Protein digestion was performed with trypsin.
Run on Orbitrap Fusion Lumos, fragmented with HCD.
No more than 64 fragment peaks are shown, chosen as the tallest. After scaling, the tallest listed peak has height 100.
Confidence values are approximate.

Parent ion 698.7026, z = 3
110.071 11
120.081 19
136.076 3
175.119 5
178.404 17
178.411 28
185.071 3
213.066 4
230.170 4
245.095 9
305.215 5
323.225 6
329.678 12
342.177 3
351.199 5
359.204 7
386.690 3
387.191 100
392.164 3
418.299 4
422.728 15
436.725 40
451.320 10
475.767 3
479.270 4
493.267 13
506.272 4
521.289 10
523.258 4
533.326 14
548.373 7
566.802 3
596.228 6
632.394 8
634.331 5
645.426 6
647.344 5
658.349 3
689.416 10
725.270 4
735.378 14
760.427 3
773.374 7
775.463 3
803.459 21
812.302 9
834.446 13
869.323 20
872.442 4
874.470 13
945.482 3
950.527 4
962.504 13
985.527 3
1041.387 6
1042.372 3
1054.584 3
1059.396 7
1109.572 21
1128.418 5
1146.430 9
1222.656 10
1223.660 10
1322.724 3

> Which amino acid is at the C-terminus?
Arginine (R).

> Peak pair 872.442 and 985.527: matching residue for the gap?
With a residue mass of 113.084, leucine or isoleucine (L/I) matches the gap of 113.085.

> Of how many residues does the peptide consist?
It contains 15 residues.

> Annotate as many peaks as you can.
387.191 -> b4^2 | 436.725 -> b5^2 | 1109.572 -> y9 | 120.081 -> immonium F | 735.378 -> y6 | 962.504 -> y8 | 834.446 -> y7 | 493.267 -> b6^2 | 329.678 -> b3^2 | 110.071 -> immonium H | 1223.660 -> y10 isotope | 521.289 -> b2 | 1222.656 -> y10 | 359.204 -> y3 | 773.374 -> b4 | 175.119 -> y1 | 305.215 -> tag ion | 634.331 -> y5 | 506.272 -> y4 | 872.442 -> b5 | 945.482 -> y8-NH3 | 342.177 -> y3-NH3 | 985.527 -> b6 | 658.349 -> b3 | 566.802 -> b7^2

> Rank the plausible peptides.
* [+304.2071]-SEHDVLFQVTQFPSR (confidence 99%)